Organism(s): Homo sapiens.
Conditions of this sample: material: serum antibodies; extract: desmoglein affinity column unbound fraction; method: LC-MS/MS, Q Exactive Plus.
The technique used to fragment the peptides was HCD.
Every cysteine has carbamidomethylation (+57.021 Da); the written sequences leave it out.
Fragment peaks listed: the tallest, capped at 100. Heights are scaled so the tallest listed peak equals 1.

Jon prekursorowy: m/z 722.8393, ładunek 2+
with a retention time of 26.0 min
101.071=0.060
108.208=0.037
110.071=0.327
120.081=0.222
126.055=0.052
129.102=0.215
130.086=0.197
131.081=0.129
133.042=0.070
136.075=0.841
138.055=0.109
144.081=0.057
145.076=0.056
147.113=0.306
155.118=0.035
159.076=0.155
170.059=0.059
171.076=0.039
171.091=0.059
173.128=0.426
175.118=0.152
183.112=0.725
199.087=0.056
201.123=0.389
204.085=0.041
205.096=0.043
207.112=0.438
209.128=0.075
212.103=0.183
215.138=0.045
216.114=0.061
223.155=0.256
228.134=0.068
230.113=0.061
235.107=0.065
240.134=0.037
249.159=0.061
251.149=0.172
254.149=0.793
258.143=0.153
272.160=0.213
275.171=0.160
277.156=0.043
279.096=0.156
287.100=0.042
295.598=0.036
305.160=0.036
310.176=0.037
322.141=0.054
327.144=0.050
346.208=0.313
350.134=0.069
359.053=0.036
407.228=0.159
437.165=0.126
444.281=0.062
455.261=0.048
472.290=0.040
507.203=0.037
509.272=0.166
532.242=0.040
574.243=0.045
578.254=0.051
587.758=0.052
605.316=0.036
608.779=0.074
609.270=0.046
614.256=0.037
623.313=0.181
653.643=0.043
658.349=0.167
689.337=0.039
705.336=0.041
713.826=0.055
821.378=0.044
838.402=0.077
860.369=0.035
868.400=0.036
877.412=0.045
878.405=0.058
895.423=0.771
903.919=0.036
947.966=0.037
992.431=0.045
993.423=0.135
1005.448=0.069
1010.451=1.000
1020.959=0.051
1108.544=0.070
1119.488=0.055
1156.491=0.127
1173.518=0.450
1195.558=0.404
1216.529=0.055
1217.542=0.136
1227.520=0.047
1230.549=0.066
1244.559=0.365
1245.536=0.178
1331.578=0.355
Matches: {"ISAYN(+0.98)GNTNYAQK": "99%"}
Mods: deamidation on N5; Formula: C62H93N17O23; Calculated mass: 1443.6630 Da; Bonds covered: 11 of 12; Protein match: Immunoglobulin heavy variable 1-18 (IGHV1-18, A0A0C4DH31); Residues: 70-82; Observed mass: 1443.664 Da; Order not fixed by the main ion series: N7-T8
Explained peaks: [(1010.45, "y9"), (136.08, "Y immonium"), (254.15, "b3-H2O"), (895.42, "y8"), (183.11, "b2-H2O"), (1173.52, "y10"), (207.11, "AY-CO internal"), (173.13, "a2"), (201.12, "b2"), (1244.56, "y11"), (1331.58, "y12"), (346.21, "y3"), (147.11, "y1"), (129.10, "y1-H2O"), (272.16, "b3"), (130.09, "y1-NH3"), (623.31, "y5"), (509.27, "y4"), (275.17, "y2"), (279.10, "YN(+0.98) internal"), (159.08, "SA internal"), (258.14, "y2-NH3"), (993.42, "y9-NH3"), (131.08, "SA-CO internal"), (1156.49, "y10-NH3"), (437.17, "SAYN(+0.98) internal"), (838.40, "y7"), (350.13, "AYN(+0.98) internal"), (235.11, "AY internal"), (101.07, "Q immonium"), (878.41, "y8-NH3"), (713.83, "precursor-H2O^2"), (322.14, "SAY internal"), (578.25, "y10-H2O^2"), (1227.52, "y11-NH3"), (992.43, "y9-H2O"), (877.41, "y8-H2O"), (821.38, "y7-NH3"), (287.10, "N(+0.98)GN internal"), (532.24, "b5-H2O")]